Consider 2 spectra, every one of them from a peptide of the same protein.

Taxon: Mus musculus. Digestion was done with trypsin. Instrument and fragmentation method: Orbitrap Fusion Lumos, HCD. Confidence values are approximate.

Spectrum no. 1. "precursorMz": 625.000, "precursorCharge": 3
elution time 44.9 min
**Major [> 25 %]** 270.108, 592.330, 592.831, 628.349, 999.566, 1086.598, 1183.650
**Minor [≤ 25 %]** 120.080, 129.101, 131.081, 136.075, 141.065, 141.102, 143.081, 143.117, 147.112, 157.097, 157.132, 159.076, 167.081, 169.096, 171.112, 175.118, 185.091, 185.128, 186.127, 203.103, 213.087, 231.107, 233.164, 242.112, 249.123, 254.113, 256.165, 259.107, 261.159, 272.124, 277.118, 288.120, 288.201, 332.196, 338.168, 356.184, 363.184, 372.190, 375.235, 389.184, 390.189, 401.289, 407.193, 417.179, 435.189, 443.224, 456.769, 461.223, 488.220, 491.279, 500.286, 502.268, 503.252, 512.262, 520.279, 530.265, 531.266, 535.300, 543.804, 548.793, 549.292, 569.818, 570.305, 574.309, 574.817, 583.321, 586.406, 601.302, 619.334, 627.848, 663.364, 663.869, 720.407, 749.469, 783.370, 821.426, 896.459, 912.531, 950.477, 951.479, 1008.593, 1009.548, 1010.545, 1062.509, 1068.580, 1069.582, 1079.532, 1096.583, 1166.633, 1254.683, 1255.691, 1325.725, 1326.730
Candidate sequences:
1) GTEFLAAPSSYYK[Carbamidomethyl]LLR	90%
Peaks accounted for:
F immonium: 120.08
a_2: 131.08
Y immonium: 136.08
b_2-H2O: 141.07
int(AP-CO): 141.10
int(AA): 143.08
int(PS-CO): 157.10
int(LA-CO): 157.13
b_2: 159.08
int(PS-H2O): 167.08
int(AP): 169.10
y_1: 175.12
int(PS): 185.09
int(LA): 185.13
int(FL-CO): 233.16
int(EF-CO): 249.12
int(PSS-H2O): 254.11
int(LAA): 256.17
int(EF-H2O): 259.11
int(FL): 261.16
b_3-H2O: 270.11
int(PSS): 272.12
int(EF): 277.12
b_3: 288.12
y_2: 288.20
int(FLA): 332.20
y_5^2: 375.24
y_3: 401.29
a_4: 407.19
b_4-H2O: 417.18
b_4: 435.19
y_6^2: 456.77
y_7-H2O^2: 491.28
y_7^2: 500.29
b_5-H2O: 530.27
y_8^2: 543.80
y_9-H2O^2: 583.32
y_4: 586.41
y_9^2: 592.33
y_9^2 13C: 592.83
b_6-H2O: 601.30
y_10^2: 627.85
y_10^2 13C: 628.35
y_11^2: 663.36
y_11^2 13C: 663.87
y_5: 749.47
int(PSSYYK[Carbamidomethyl]): 783.37
y_6: 912.53
y_7: 999.57
y_8-H2O: 1068.58
y_8-H2O 13C: 1069.58
y_8: 1086.60
y_9-NH3: 1166.63
y_9: 1183.65
y_10: 1254.68
y_10 13C: 1255.69
y_11: 1325.73
y_11 13C: 1326.73

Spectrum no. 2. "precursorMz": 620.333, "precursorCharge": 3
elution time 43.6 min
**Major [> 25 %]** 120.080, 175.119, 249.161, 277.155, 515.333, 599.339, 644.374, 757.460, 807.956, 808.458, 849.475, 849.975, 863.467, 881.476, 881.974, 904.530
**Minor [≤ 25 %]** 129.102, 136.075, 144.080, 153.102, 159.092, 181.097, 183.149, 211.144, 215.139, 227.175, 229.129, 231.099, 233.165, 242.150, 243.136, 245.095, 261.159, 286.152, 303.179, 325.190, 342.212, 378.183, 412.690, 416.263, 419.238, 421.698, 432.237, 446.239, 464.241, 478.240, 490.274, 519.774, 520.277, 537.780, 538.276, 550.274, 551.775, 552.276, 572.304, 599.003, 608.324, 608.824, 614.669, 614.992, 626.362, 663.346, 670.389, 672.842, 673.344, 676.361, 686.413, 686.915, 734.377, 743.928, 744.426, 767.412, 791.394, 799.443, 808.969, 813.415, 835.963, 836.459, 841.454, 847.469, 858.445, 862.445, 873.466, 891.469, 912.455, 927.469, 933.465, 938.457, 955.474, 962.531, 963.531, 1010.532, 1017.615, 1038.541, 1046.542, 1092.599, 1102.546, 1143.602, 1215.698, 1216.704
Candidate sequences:
1) PM[Oxidation]QDRPTLFLEVIQR	85%
2) P[Oxidation]MQDRPTLFLEVIQR	10%
Localization is not certain.
Peaks accounted for (top candidate):
F immonium: 120.08
y_1: 175.12
b_2-CH4SO: 181.10
b_2: 245.10
y_2-NH3: 286.15
y_2: 303.18
b_7-H2O^2: 412.69
y_3: 416.26
b_7^2: 421.70
b_8^2: 478.24
y_4: 515.33
b_9^2: 551.78
b_9^2 13C: 552.28
prec-CH4SO^3: 599.00
prec-NH3^3: 614.67
y_5-H2O: 626.36
y_5: 644.37
b_11^2: 672.84
y_11^2: 686.41
y_11^2 13C: 686.92
y_12^2: 743.93
y_12^2 13C: 744.43
y_6: 757.46
y_13-NH3^2: 799.44
y_13^2: 807.96
y_14-CH4SO^2: 849.48
y_14^2: 881.48
b_8-CH4SO: 891.47
y_7: 904.53
b_8: 955.47
y_8: 1017.62
b_9-CH4SO: 1038.54
b_9: 1102.55

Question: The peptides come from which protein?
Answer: 4-hydroxyphenylpyruvate dioxygenase (Hpd, P49429).

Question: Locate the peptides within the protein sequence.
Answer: GTEFLAAPSSYYKLLR (285-300), PMQDRPTLFLEVIQR (339-353).

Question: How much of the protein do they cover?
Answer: The peptides cover 31 of the 393 residues, i.e. 8%.